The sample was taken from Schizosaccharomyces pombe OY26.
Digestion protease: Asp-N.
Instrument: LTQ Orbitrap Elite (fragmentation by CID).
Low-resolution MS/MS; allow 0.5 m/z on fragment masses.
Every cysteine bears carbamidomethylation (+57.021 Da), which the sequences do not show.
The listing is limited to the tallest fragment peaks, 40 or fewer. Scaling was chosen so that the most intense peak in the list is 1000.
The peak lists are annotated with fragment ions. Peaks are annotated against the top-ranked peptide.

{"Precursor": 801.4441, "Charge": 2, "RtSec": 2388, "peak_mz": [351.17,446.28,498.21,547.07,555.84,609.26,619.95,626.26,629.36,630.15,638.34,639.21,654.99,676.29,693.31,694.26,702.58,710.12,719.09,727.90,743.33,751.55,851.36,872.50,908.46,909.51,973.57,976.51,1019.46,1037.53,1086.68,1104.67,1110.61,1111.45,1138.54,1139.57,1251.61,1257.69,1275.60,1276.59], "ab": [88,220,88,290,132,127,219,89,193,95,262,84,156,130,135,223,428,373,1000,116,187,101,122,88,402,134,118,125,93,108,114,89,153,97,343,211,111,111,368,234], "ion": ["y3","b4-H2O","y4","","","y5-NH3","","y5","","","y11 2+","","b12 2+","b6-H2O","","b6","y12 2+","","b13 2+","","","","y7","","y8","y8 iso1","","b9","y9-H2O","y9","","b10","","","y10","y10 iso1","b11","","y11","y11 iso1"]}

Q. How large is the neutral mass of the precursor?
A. Using (m/z − 1.00728) × 2, the mass is 1600.874 Da.

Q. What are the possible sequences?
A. VVKHTEGPKQFGKF - 99%